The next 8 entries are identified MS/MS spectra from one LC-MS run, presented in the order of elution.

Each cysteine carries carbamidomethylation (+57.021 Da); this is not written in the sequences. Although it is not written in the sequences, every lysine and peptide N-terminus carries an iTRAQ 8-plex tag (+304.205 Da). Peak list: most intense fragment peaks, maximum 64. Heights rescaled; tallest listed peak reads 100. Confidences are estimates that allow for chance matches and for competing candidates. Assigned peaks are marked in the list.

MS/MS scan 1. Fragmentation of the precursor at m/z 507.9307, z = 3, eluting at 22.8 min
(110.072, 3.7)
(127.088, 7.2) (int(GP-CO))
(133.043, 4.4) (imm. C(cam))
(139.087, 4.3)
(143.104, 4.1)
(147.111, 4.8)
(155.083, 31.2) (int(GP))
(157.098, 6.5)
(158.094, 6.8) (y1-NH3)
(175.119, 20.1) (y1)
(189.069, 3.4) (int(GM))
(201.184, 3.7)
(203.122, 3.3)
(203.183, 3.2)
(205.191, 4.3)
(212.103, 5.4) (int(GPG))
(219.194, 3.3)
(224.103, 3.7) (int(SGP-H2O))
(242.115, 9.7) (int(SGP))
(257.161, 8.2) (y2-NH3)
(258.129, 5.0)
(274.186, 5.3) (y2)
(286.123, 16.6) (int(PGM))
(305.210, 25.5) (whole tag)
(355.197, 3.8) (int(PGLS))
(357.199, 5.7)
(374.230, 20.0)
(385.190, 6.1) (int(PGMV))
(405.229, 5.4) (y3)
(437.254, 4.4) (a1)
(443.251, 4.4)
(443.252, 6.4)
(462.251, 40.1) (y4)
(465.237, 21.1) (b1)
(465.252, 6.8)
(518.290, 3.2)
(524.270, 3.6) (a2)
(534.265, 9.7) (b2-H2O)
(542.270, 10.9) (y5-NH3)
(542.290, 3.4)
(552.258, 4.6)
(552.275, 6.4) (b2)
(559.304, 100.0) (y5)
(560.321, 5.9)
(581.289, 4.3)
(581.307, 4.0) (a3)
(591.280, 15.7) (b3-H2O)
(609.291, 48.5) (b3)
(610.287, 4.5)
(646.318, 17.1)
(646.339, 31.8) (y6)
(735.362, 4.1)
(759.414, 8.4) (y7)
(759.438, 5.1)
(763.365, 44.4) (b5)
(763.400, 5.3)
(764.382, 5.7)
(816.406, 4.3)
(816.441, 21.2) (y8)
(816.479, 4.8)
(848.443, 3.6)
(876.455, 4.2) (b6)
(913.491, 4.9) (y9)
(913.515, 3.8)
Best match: CSGPGLSPGMVR (99%)
Molecular formula: C56[13C]7H108N19[15N]O19S2; Theoretical neutral mass: 1520.7746 Da

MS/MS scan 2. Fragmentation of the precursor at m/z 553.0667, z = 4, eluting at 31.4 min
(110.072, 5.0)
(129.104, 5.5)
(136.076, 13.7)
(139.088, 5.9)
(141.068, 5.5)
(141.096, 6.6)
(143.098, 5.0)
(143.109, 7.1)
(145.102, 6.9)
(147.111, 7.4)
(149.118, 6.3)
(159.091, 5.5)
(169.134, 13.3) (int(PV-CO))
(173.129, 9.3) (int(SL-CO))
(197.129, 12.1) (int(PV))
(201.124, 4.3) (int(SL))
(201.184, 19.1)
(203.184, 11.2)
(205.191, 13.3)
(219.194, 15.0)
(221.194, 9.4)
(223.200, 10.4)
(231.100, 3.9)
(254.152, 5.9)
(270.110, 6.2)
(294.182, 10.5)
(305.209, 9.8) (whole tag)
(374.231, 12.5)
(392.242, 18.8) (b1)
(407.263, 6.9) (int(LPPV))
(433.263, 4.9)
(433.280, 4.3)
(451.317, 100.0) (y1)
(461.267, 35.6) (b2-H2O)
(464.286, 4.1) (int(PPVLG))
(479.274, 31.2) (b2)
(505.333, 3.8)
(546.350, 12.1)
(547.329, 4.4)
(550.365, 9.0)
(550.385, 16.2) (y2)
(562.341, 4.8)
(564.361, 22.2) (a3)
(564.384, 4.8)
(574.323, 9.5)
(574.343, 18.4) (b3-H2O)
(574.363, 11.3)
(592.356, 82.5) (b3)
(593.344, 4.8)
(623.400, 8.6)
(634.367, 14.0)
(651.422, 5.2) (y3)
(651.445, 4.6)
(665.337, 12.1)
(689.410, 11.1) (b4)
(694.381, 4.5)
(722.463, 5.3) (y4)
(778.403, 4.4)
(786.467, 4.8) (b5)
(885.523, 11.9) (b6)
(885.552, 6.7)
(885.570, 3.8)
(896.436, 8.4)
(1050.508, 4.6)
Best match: SSLPPVLGTESDATVK (99%)
Molecular formula: C83[13C]14H165N23[15N]2O32; Theoretical neutral mass: 2208.2463 Da

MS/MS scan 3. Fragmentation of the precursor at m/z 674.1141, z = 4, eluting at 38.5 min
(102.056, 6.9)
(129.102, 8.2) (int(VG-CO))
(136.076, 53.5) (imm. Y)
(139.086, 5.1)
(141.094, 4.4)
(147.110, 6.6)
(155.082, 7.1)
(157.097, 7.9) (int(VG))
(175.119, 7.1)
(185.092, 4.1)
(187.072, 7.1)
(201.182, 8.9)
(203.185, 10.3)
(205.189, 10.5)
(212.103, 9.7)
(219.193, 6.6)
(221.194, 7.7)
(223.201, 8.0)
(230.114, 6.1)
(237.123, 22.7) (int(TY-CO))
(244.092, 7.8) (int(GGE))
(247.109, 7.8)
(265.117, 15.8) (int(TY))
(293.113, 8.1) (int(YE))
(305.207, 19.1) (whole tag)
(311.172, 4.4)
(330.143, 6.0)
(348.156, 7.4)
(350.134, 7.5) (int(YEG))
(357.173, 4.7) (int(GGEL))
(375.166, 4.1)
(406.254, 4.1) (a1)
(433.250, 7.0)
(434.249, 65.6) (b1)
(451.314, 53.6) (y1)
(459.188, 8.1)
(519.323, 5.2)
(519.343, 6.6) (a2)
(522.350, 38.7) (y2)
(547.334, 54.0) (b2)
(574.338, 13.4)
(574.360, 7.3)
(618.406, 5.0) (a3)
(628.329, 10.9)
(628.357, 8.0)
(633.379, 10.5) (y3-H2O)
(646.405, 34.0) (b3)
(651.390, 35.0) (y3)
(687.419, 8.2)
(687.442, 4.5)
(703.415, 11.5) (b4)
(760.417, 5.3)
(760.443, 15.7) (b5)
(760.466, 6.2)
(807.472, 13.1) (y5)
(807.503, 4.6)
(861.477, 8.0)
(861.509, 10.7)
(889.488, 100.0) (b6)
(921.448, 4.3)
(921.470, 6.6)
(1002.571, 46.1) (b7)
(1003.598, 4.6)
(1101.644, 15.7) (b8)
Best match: EIVGGELVQTYTYEGVEAK (99%)
Molecular formula: C107[13C]14H193N27[15N]2O39; Theoretical neutral mass: 2692.4421 Da

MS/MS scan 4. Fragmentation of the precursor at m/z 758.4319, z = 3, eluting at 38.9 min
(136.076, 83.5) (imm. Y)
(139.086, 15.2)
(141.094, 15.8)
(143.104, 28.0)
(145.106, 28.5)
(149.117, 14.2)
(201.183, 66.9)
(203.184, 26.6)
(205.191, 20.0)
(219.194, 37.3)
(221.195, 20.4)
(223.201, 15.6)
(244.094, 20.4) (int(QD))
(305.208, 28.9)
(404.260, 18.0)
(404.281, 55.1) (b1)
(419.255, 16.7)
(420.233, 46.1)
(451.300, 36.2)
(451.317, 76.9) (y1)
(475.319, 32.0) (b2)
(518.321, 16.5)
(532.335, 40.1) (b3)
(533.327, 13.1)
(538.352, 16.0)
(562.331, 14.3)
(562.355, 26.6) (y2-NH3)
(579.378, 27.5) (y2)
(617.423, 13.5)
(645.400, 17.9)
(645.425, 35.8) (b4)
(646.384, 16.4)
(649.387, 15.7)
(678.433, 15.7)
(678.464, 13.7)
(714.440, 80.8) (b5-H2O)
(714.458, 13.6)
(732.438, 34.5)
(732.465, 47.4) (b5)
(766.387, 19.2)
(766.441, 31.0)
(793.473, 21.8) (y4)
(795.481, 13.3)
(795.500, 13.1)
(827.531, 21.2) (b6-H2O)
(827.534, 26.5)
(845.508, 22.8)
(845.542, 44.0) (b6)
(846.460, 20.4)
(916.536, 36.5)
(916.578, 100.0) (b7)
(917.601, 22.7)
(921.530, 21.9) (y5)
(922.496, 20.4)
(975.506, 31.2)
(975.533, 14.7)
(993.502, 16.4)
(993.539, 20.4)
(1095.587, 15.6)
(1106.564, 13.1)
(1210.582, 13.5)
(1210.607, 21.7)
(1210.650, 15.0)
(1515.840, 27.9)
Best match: VAGISLAYSSVQDVQK (99%)
Molecular formula: C87[13C]14H169N25[15N]2O31; Theoretical neutral mass: 2272.2888 Da

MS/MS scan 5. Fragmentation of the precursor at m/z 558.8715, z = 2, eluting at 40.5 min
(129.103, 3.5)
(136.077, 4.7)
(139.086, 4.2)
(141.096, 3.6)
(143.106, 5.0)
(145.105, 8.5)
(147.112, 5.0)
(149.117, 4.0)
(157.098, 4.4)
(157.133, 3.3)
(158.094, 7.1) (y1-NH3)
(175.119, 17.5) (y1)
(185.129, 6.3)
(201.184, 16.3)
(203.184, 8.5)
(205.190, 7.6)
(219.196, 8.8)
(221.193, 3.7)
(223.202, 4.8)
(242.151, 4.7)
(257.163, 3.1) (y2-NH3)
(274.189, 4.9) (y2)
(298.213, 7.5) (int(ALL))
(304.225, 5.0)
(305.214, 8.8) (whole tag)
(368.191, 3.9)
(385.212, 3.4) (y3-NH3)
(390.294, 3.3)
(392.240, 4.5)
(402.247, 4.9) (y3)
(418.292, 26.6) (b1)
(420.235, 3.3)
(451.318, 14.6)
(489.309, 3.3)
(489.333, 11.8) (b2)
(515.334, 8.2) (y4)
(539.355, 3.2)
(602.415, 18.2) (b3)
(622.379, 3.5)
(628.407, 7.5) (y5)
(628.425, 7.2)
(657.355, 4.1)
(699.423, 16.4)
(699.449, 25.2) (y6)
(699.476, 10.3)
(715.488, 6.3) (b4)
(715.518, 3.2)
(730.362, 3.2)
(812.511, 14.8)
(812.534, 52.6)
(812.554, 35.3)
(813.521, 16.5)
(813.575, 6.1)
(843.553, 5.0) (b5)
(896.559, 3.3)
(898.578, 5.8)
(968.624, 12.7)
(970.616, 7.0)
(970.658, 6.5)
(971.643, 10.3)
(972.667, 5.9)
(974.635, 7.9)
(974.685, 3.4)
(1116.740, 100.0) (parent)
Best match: LALLQVR (99%)
Molecular formula: C44[13C]7H93N14[15N]O12; Theoretical neutral mass: 1115.7333 Da

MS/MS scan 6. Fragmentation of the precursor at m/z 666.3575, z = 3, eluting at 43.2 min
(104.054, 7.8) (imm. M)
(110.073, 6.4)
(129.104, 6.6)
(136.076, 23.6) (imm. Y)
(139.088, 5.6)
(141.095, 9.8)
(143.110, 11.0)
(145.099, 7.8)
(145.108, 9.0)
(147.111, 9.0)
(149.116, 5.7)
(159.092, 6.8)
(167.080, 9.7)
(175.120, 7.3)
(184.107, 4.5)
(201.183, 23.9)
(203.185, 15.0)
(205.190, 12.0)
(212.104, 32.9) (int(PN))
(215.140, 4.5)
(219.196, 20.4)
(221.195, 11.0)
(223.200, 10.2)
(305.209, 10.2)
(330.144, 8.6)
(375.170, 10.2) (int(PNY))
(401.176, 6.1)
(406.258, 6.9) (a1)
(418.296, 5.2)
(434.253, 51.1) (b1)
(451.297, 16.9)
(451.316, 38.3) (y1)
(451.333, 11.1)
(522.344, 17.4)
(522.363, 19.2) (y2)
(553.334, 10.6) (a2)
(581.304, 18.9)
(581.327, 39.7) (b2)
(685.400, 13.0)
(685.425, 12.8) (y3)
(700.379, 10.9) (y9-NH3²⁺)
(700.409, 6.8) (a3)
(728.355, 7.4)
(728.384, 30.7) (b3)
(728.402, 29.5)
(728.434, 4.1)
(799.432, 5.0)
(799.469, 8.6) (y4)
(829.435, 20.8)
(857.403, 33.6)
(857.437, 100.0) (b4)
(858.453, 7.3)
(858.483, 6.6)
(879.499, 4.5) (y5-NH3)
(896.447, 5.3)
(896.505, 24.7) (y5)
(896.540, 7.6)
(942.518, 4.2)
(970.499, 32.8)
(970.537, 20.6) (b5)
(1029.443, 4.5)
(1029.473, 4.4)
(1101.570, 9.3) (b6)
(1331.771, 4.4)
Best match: EFFEIMPNYAK (99%)
Molecular formula: C80[13C]14H141N19[15N]2O24S; Theoretical neutral mass: 1996.0589 Da

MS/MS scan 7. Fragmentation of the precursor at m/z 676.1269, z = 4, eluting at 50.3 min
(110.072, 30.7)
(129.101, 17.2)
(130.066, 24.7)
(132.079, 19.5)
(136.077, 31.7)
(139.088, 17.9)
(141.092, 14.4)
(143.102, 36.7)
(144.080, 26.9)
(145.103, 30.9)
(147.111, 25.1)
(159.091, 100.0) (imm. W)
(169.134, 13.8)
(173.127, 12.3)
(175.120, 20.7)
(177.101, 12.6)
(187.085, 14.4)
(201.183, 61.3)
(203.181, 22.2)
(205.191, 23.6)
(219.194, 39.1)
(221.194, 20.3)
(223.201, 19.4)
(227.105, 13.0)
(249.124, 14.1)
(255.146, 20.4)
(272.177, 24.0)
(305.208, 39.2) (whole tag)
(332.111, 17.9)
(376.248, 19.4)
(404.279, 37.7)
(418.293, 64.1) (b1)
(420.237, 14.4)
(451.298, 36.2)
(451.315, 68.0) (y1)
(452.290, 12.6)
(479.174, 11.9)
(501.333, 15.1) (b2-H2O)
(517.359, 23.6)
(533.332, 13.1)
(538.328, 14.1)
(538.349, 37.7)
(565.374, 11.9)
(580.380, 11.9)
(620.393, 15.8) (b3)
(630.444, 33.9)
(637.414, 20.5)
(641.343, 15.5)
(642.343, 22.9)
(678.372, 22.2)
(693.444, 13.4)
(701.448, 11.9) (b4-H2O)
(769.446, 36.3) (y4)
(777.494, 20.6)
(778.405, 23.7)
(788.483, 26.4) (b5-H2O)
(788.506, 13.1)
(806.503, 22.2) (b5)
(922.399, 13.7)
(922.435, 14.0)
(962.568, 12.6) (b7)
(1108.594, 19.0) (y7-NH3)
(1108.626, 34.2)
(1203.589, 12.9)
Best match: LTTVSVGVQGSGWGWLGFNK (90%)
Molecular formula: C111[13C]14H193N31[15N]2O33; Theoretical neutral mass: 2700.4849 Da

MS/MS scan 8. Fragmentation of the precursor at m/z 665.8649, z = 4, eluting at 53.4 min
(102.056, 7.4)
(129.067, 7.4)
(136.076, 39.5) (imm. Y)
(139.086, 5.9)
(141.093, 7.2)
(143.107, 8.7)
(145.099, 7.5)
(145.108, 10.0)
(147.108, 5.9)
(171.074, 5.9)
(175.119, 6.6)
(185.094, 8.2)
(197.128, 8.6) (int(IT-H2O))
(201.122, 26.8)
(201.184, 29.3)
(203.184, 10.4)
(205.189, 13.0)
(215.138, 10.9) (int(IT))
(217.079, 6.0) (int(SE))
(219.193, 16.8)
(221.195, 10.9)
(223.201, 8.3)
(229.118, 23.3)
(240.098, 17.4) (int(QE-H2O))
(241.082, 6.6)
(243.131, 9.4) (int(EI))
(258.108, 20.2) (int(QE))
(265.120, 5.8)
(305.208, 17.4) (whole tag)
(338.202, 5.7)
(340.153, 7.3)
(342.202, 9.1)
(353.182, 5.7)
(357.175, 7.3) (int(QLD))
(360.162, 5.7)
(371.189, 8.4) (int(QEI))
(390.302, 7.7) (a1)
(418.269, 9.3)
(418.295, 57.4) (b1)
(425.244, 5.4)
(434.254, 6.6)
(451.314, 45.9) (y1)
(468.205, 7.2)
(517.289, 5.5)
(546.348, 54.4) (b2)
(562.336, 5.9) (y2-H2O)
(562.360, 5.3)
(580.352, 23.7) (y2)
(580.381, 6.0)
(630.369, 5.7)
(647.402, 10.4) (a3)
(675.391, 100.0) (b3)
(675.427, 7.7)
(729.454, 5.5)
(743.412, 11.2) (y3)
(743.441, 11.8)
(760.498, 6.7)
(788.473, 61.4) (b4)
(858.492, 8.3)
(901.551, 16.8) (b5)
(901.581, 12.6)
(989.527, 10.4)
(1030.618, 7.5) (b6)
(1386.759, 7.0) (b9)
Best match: IQEIIEQLDITTSEYEK (99%)
Molecular formula: C104[13C]14H194N26[15N]2O40; Theoretical neutral mass: 2659.4418 Da

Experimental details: Species: Felis catus. Cats were orally infected with Toxoplasma gondii PRU cysts or given PBS, and six organs were harvested on day 7 post-infection. iTRAQ 8-plex proteomics compared infected and control cats in each organ. Conditions of this sample: time: 7 days post-infection. Protease for the digest: trypsin. Acquisition was done on TripleTOF 5600.